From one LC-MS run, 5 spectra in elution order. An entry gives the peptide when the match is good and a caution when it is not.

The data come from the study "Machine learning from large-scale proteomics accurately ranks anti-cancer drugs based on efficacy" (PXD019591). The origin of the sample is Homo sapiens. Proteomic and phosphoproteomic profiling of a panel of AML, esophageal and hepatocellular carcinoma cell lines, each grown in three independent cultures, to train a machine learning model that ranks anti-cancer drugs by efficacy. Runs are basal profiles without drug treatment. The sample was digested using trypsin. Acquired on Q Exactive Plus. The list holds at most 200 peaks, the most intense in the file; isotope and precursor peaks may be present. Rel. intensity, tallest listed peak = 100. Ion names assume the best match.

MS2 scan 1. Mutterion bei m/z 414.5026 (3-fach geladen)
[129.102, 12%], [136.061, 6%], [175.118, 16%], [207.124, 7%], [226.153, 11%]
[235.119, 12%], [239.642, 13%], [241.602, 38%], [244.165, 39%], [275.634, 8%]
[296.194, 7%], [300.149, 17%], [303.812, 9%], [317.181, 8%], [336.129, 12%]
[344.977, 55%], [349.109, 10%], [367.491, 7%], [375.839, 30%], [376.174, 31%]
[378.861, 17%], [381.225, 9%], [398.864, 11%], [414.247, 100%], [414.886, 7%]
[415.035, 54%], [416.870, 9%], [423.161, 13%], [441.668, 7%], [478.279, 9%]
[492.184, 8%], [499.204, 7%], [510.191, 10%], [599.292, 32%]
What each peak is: 244.165 [y2 +PK]; 381.225 [y3 +H]; 478.279 [y4 +P]; 239.642 [y4(2+)]; 336.129 [b3 +[Gln->pyro-Glu]-QSH]; 423.161 [b4 +S]; 510.191 [b5 +S]; 129.102 [y1-H2O]; 226.153 [y2-H2O]; 492.184 [b5-H2O]; 499.204 [b10-H3PO4(2+)]
Proposed peptide: [Gln->pyro-Glu]-QSHSSSS[Phospho]PHPK (prob. 65%); [Gln->pyro-Glu]-QSHSSS[Phospho]SPHPK (prob. 20%); [Gln->pyro-Glu]-QSHSS[Phospho]SSPHPK (prob. 10%)
Same sequence; the site is what is uncertain.

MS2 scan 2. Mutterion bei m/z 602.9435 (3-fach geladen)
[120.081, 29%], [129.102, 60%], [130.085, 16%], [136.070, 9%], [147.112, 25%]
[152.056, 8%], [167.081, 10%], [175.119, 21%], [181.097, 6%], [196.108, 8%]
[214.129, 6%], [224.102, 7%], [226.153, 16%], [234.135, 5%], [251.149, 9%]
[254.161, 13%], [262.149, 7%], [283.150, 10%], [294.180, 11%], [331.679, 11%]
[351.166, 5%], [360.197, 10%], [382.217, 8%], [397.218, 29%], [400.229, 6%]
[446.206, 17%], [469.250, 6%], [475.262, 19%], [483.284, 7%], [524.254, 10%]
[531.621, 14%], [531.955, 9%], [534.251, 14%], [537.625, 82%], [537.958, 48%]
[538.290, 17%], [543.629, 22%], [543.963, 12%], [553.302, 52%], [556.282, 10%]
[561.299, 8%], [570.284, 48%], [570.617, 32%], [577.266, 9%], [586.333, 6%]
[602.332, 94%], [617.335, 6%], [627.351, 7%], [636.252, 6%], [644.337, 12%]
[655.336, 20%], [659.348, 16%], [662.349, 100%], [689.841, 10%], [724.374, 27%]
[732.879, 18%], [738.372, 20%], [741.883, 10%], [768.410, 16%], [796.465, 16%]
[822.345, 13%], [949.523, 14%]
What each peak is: 147.112 [y1 +K]; 294.180 [y2 +F]; 283.150 [y5(2+) +PSS]; 662.349 [y6 +P]; 331.679 [y6(2+)]; 214.129 [b2 +RG]; 400.229 [b4 +SV]; 129.102 [y1-H2O]; 130.085 [y1-NH3]; 644.337 [y6-H2O]; 382.217 [b4-H2O]; 469.250 [b5-H3PO4]; 556.282 [b6-H3PO4]; 636.252 [b6-H2O]; 822.345 [b8-H3PO4]; 524.254 [b10-H3PO4(2+)]; 570.284 [parent-H3PO4(3+)]; 120.081 [immonium F]; 570.617 [parent-H3PO4(3+)+i]
Proposed peptide: RGSVS[Phospho]SVS[Phospho]PKPPSSFK (prob. 60%); RGSVSS[Phospho]VS[Phospho]PKPPSSFK (prob. 25%); RGS[Phospho]VSSVS[Phospho]PKPPSSFK (prob. 10%)
Same sequence; the site is what is uncertain.

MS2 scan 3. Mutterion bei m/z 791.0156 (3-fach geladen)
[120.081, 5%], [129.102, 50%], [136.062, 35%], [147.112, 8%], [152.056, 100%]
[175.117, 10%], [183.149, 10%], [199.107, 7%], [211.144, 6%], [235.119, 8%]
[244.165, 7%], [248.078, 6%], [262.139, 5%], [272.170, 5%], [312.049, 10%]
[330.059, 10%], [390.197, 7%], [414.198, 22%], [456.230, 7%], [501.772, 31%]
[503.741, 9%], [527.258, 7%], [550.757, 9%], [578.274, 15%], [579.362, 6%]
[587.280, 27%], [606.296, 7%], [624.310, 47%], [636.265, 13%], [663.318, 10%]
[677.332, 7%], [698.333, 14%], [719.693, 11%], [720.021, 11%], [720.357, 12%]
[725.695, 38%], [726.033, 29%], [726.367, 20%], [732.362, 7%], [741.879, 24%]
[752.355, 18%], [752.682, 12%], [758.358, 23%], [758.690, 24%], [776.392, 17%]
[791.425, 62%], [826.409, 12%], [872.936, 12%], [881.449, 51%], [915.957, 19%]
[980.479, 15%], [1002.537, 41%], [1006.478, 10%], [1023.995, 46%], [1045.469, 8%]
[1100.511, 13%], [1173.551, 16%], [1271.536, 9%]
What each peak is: 147.112 [y1 +K]; 262.139 [y2 +D]; 390.197 [y3 +Q]; 527.258 [y4 +H]; 624.310 [y5 +P]; 1100.511 [y9]; 550.757 [y9(2+)]; 1271.536 [b10]; 636.265 [b10(2+)]; 129.102 [y1-H2O]; 606.296 [y5-H2O]; 1002.537 [y9-H3PO4]; 501.772 [y9-H3PO4(2+)]; 881.449 [y15-H3PO4(2+)]; 199.107 [b2-NH3]; 414.198 [b4-H3PO4]; 248.078 [b4-NH3(2+)]; 1173.551 [b10-H3PO4]; 587.280 [b10-H3PO4(2+)]; 741.879 [b13-H3PO4(2+)]; 1006.478 [b17-H3PO4(2+)]; 758.358 [parent-H3PO4(3+)]; 183.149 [internal PL-CO]; 211.144 [internal PL]; 235.119 [internal PH]; 120.081 [immonium F]; 758.690 [parent-H3PO4(3+)+i]
Proposed peptide: KSES[Phospho]PFRETEPLVS[Phospho]PHQDK (prob. 80%); KS[Phospho]ESPFRETEPLVS[Phospho]PHQDK (prob. 10%)
Same sequence; the site is what is uncertain.

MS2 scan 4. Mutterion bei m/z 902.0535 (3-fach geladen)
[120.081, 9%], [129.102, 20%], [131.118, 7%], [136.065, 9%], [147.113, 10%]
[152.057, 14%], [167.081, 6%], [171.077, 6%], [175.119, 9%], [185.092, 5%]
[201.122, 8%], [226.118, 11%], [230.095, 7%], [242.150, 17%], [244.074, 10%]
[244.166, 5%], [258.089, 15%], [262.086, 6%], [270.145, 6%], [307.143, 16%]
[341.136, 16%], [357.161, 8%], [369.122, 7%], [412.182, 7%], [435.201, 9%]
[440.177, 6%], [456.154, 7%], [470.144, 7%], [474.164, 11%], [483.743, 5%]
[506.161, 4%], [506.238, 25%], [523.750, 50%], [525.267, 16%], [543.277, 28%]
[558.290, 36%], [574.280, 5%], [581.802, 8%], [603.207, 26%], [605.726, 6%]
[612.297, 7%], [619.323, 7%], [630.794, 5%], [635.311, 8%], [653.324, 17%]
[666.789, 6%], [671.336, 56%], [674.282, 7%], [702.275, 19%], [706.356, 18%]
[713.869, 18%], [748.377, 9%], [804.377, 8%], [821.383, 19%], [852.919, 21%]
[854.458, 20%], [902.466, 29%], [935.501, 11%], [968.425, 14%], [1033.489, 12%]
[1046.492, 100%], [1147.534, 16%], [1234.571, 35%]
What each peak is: 147.113 [y1 +K]; 307.143 [y2 +C[Carbamidomethyl]]; 435.201 [y3 +Q]; 506.238 [y4 +A]; 619.323 [y5 +L]; 706.356 [y6 +S]; 821.383 [y7 +D]; 1046.492 [y9 +PQ]; 523.750 [y9(2+)]; 1147.534 [y10 +T]; 574.280 [y10(2+)]; 1234.571 [y11 +S]; 968.425 [y17(2+)]; 201.122 [b2 +IS]; 129.102 [y1-H2O]; 270.145 [b3-H2O]; 543.277 [b6-H3PO4]; 671.336 [b7-H3PO4]; 226.118 [internal QP]; 230.095 [internal PC[Carbamidomethyl]-CO]; 258.089 [internal PC[Carbamidomethyl]]; 474.164 [internal PC[Carbamidomethyl]SE]; 603.207 [internal PC[Carbamidomethyl]SEE]; 612.297 [internal PQDSLA]; 702.275 [internal PC[Carbamidomethyl]SEEV]
Proposed peptide: ISSSS[Phospho]VQPC[Carbamidomethyl]SEEVSTPQDSLAQC[Carbamidomethyl]K (prob. 35%); ISS[Phospho]SSVQPC[Carbamidomethyl]SEEVSTPQDSLAQC[Carbamidomethyl]K (prob. 35%); ISSS[Phospho]SVQPC[Carbamidomethyl]SEEVSTPQDSLAQC[Carbamidomethyl]K (prob. 25%); IS[Phospho]SSSVQPC[Carbamidomethyl]SEEVSTPQDSLAQC[Carbamidomethyl]K (prob. 5%)
Same sequence; the site is what is uncertain.

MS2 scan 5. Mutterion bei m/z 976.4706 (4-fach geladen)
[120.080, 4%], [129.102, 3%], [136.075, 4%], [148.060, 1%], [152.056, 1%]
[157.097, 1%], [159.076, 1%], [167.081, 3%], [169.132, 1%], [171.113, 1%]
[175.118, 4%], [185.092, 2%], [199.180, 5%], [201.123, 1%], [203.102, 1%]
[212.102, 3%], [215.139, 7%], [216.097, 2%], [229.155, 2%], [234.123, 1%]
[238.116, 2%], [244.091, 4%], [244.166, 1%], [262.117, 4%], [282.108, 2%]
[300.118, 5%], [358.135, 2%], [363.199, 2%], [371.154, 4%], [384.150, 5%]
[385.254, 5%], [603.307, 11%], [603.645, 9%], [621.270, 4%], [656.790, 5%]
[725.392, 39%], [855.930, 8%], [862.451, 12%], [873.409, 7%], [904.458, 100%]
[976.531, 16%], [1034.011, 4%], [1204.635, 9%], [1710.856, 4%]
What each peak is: 175.118 [y1 +R]; 385.254 [y3 +PL]; 725.392 [y7]; 363.199 [y7(2+)]; 862.451 [y8 +H]; 1204.635 [y12]; 1710.856 [y16]; 855.930 [y16(2+)]; 904.458 [y17(2+) +P]; 603.307 [y17(3+)]; 1034.011 [y20(2+) +TGT]; 199.180 [a2]; 157.097 [internal PS-CO]; 159.076 [internal TG]; 167.081 [internal PS-H2O]; 171.113 [internal AV]; 185.092 [internal PS]; 201.123 [internal VT]; 203.102 [internal TT]; 212.102 [internal PN]; 244.091 [internal GGE]; 282.108 [internal PSD-H2O]; 300.118 [internal PSD]; 371.154 [internal PSDA]; 384.150 [internal PNGD]; 120.080 [immonium F]; 136.075 [immonium Y]; 603.645 [y17(3+)+i]
Proposed peptide: LLPNGDYLNVS[Phospho]PSDAVTTGTPPDFFSAALHPGGEPLR (prob. 40%); LLPNGDY[Phospho]LNVSPSDAVTTGTPPDFFSAALHPGGEPLR (prob. 10%); LLPNGDYLNVSPS[Phospho]DAVTTGTPPDFFSAALHPGGEPLR (prob. 5%)
Same sequence; the site is what is uncertain.